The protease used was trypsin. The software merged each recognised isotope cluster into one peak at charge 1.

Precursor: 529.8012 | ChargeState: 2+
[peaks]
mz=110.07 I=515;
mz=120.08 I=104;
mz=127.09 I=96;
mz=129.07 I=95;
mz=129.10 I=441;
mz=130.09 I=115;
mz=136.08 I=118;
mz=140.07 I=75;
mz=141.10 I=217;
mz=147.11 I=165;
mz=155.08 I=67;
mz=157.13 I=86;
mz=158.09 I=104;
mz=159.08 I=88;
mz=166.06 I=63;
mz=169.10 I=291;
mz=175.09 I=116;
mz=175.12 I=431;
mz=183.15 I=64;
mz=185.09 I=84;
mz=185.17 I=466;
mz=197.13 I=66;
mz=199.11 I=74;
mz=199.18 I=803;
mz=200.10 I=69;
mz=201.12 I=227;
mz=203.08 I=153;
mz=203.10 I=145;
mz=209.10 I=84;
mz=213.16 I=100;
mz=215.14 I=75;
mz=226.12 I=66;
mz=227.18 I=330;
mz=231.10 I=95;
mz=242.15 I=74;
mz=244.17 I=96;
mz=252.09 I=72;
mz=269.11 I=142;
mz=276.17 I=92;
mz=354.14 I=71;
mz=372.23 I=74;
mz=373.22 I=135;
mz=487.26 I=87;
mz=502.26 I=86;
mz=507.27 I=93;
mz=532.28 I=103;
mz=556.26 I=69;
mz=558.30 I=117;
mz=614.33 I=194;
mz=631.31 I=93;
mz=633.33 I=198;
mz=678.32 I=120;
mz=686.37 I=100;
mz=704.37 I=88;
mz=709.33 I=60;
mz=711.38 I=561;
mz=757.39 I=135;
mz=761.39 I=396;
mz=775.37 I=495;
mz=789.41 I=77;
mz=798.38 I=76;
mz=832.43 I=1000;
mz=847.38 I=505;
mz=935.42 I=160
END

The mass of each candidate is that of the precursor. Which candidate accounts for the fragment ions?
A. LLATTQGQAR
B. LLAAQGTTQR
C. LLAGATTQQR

Answer C: LLAGATTQQR. b and y ions that find a matching peak: 4 for A, 4 for B and 7 for C.

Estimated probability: 0.99
Labelled peaks: 832.43 y(8); 199.18 a(2); 175.12 y(1); 761.39 y(7); 227.18 b(2); 633.33 y(5); 158.09 y(1)-NH3; 532.28 y(4); 704.37 y(6); 242.15 int. LAG; 200.10 int. AGA